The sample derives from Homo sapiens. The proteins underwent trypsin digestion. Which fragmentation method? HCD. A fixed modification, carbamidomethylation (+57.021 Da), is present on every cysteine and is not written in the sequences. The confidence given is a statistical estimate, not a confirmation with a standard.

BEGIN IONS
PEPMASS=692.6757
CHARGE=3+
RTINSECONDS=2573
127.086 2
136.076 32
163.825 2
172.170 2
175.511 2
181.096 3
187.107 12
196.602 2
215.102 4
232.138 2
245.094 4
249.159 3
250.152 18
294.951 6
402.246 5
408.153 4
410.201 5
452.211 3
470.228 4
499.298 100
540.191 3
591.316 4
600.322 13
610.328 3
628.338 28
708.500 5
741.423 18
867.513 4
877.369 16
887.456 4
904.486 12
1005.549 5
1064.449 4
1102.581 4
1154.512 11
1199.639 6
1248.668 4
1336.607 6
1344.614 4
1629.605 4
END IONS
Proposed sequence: DVGPTPM[+15.9949]YPPTYLEPGIGR (confidence 99%)
Mods: oxidation on M7; Molecular formula: C94H142N22O29S; Error: +0.9 ppm; Backbone bonds with an ion: 10 of 18; Observed mass: 2075.005 Da; Order not shown by the fragments: D1-V2, G3-T5, P6-Y8, P10-T11, G16-I17, G18-R19
Peak assignments: 232.138: y2, 402.246: y4, 499.298: y5, 250.152: y5^2, 628.338: y6, 741.423: y7, 904.486: y8, 1102.581: y10, 1199.639: y11, 600.322: y11^2, 215.102: b2, 470.228: b5, 877.369: b8, 610.328: y6-18, 887.456: y8-17, 591.316: y11-18^2, 452.211: b5-18, 1154.512: b11-18, 187.107: a2, 245.094: int PM[+15.9949], 136.076: immonium Y